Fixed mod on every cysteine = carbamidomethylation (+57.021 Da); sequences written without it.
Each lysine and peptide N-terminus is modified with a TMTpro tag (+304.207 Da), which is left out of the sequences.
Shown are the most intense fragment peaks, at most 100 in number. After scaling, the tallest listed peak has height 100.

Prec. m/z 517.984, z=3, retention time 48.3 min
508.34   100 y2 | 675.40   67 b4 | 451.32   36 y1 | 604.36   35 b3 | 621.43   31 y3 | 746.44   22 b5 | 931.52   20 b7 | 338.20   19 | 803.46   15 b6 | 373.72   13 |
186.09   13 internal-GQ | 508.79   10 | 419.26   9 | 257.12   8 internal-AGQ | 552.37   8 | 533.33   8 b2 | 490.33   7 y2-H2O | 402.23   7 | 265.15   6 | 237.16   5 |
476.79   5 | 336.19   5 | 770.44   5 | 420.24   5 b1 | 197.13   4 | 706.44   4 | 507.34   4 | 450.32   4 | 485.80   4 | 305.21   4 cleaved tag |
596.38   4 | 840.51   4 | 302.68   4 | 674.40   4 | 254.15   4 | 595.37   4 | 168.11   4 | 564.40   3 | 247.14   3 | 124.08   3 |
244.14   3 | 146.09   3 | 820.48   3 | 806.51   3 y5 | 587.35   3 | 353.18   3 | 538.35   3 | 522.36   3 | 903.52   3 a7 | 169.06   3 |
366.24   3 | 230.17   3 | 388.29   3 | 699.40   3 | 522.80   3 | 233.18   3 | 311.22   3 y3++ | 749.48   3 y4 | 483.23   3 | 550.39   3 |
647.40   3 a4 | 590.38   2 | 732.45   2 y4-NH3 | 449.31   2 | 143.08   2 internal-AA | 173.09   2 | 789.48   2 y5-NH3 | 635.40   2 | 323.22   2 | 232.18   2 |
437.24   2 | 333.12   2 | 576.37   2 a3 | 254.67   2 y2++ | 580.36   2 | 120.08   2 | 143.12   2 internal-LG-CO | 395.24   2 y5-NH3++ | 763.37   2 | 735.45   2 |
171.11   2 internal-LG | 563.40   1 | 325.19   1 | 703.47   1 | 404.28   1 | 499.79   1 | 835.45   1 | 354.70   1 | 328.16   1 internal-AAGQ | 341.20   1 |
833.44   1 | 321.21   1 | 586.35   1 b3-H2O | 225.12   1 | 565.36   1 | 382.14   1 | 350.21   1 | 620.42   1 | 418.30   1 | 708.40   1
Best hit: DLAAAGQLGK, very strong
Mods: only the fixed ones
Elemental formula: C56[13C]14H120N14[15N]4O20
Backbone bonds with an ion: 9 of 9
Organism: Mus musculus
Order not shown by the fragments: none

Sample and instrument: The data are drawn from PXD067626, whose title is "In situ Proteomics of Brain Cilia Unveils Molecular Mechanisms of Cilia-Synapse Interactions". The sample under study is from Mus musculus. Experimental condition: extract: streptavidin-enriched biotinylated proteins; fraction: fraction 6. Cleaved with trypsin. MS/MS fragmentation: HCD.